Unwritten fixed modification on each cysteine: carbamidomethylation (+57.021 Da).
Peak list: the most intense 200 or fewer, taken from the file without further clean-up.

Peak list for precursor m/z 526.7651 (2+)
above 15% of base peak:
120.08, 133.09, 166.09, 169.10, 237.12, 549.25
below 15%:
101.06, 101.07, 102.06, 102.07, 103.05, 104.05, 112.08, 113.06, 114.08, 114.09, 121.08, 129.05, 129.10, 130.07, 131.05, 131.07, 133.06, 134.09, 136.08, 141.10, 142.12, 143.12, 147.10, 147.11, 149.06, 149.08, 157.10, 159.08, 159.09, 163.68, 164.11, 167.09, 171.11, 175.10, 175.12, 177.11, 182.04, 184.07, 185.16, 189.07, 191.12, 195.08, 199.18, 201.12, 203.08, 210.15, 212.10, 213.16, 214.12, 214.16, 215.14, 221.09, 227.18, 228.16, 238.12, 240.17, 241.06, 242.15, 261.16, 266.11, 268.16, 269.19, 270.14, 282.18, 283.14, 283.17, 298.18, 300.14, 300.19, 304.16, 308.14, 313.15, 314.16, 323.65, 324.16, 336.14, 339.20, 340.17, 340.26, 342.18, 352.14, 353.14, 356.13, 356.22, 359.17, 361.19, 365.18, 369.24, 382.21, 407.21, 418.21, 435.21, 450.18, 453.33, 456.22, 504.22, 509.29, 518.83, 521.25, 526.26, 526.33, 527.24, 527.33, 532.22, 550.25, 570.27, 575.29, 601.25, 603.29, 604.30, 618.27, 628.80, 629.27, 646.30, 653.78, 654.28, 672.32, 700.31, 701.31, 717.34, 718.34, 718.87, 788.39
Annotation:
mz,ion
166.09,y1
120.08,imm(F)
237.12,y2
549.25,b5
169.10,internal-PA
268.16,internal-PAV
336.14,b3
717.34,b7
171.11,internal-AV
212.10,internal-NP
700.31,b7-NH3
283.14,internal-NPA
167.09,y1 isotope
532.22,b5-NH3
189.07,b2
121.08,imm(F) isotope
104.05,imm(M)
143.12,internal-AV-CO
141.10,internal-PA-CO
407.21,a4
418.21,internal-GFVN
382.21,internal-VNPA
550.25,b5 isotope
646.30,b6
718.34,b7 isotope
435.21,b4
238.12,y2 isotope
629.27,b6-NH3
701.31,b7-NH3 isotope
214.12,internal-VN
361.19,internal-FVN
308.14,a3
242.15,internal-AVA
304.16,internal-GFV
Suggested sequence: MGFVNPAVAF - 0.99
Formula: C50H73N11O12S
Monoisotopic mass: 1051.5161 Da
Explained intensity: 60%
Bonds covered: 8 of 9
Observed mass: 1051.516 Da
Residues the ladder does not order: M1-G2

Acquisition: Cleaved with trypsin. MS instrument: Q Exactive HF | fragmentation: HCD.